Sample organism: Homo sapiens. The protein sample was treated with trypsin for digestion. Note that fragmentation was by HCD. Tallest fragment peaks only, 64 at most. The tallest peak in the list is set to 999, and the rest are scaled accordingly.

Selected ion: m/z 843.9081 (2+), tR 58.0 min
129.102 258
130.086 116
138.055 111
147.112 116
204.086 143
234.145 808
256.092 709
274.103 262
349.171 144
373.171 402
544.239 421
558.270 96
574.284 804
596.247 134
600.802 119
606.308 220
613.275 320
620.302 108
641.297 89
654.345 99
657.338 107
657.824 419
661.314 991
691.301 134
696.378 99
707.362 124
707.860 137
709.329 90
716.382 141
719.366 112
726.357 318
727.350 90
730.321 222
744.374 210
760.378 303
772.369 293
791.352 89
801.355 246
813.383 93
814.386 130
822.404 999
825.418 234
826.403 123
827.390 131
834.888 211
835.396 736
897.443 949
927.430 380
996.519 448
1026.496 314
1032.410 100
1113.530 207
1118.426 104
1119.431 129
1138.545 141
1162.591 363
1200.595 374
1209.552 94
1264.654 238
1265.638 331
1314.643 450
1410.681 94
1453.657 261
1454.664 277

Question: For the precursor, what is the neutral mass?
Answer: By the relation M = (m/z − 1.00728) × 2, M is 1685.802 Da.

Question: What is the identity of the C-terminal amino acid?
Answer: That is lysine (K).

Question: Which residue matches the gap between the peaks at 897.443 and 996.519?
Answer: The spacing of 99.076 matches valine (V), whose residue mass is 99.068.

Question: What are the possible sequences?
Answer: [Carbamyl]-TEVNGFVHVSPQDSK
Reliability: high
Runners-up: n/a

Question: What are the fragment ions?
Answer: y6 at 661.314, y8 at 897.443, y2 at 234.145, y5 at 574.284, precursor-NH3++ at 835.396, b2-H2O at 256.092, y12 at 1314.643, y9 at 996.519, b5 at 544.239, y12++ at 657.824, b3 at 373.171, b8 at 927.430, y11 at 1200.595, b9 at 1026.496, y7 at 760.378, b7-H2O at 772.369, b13 iso1 at 1454.664, b2 at 274.103, b13 at 1453.657, y1-H2O at 129.102, b10 at 1113.530, y3 at 349.171, y13++ iso1 at 707.860, b6 at 691.301, y13++ at 707.362, y11++ at 600.802, y1-NH3 at 130.086, y1 at 147.112